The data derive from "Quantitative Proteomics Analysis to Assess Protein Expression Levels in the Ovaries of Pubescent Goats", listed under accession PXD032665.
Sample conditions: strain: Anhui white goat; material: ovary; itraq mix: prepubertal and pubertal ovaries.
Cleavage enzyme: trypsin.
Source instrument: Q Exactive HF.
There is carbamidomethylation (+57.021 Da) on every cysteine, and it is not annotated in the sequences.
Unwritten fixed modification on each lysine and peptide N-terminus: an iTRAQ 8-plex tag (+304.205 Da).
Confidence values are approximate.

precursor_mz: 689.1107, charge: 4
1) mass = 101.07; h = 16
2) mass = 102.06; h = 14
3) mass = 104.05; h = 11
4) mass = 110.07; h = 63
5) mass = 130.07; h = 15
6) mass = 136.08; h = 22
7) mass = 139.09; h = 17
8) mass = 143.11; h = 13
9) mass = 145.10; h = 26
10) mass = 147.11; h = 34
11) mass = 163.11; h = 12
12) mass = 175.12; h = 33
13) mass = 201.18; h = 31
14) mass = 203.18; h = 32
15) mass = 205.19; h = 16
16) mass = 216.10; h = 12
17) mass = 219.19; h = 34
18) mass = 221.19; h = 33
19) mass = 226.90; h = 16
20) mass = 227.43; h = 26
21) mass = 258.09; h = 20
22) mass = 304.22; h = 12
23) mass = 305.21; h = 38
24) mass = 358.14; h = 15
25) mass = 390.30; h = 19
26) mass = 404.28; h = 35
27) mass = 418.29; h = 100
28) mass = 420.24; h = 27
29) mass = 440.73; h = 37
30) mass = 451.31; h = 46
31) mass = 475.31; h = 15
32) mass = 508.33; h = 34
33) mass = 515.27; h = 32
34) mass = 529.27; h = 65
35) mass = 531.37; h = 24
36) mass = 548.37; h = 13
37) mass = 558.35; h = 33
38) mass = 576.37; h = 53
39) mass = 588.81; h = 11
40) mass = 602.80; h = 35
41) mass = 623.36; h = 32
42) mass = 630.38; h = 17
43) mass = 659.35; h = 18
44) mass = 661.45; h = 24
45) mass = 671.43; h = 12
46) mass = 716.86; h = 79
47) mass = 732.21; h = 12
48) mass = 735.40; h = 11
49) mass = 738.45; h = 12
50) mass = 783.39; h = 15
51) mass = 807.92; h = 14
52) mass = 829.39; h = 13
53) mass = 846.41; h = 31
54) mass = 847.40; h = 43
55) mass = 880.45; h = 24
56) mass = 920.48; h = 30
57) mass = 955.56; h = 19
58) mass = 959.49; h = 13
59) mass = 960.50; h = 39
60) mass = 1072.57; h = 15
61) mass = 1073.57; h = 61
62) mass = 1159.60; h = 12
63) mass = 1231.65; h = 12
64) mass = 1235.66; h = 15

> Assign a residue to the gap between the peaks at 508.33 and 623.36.
It works out to 115.03, which fits asparagine (N) with deamidation (residue mass 115.03).

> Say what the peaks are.
immonium Q at 101.07; immonium E at 102.06; immonium M at 104.05; immonium H at 110.07; intact tag at 305.21; b1 at 404.28; y5²⁺ at 440.73; y1 at 451.31; y2 at 508.33; b7²⁺ at 529.27; b8²⁺ at 602.80; y3 at 623.36; b9²⁺ at 659.35; b10²⁺ at 716.86; b4 at 735.40; y4 at 783.39; b12-H2O²⁺ at 807.92; y5 at 880.45; b6 at 920.48

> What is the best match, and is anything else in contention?
VMAEANHFIDLSQIPCN[Deamidated]GK [confident, 99%]

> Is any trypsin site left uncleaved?
No.